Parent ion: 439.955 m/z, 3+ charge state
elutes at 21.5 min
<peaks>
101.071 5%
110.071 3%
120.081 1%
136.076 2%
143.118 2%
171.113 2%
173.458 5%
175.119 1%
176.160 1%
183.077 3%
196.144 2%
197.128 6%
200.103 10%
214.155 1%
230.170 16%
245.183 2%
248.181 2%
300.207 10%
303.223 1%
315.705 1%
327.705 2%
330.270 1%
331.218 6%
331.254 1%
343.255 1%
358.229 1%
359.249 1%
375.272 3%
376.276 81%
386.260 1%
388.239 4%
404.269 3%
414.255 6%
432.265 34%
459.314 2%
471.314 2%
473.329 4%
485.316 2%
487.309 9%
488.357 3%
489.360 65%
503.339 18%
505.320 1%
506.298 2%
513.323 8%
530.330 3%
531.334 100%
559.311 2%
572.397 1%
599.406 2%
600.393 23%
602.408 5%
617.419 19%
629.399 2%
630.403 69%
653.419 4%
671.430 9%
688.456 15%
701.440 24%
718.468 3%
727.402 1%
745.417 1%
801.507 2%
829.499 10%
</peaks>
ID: (tmt)-TTVVAQLK(tmt), secure, 99%
Molecular formula: C54[13C]8H110N12[15N]2O16
Matched intensity: 85%
Bonds covered: 7 of 7
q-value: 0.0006
Source protein: Eukaryotic translation initiation factor 3 subunit E (EIF3E, P60228)
Position in protein: 75-82
Measured neutral mass: 1316.843 Da
Order taken from the database: none
Matched peaks: y1 = 376.276, y2 = 489.360, y2^2 = 245.183, y3 = 617.419, y4 = 688.456, b1 = 331.218, b2 = 432.265, b3 = 531.334, b4 = 630.403, b5 = 701.440, b6 = 829.499, y1-NH3 = 359.249, y3-H2O = 599.406, y3-NH3 = 600.393, y4-NH3 = 671.430, y7-H2O^2 = 485.316, b2-H2O = 414.255, b3-H2O = 513.323, a1 = 303.223, a2 = 404.269, a3 = 503.339, a4 = 602.408, a6 = 801.507, internal VA-CO = 143.118, internal VA = 171.113, internal AQ = 200.103, Imm-Q = 101.071, whole tag = 230.170

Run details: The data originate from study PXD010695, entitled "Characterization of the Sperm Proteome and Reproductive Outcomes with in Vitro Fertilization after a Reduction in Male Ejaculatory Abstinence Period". Species: Homo sapiens. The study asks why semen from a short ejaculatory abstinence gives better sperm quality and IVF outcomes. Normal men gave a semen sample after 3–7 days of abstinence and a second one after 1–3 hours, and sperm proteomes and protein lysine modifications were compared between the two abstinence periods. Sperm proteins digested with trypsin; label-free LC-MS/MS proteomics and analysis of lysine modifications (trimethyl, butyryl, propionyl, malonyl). Sample conditions: material: sperm from semen; clinical group: normal. Proteins were digested with trypsin. MS2 spectra: HCD, acquired on Orbitrap Fusion.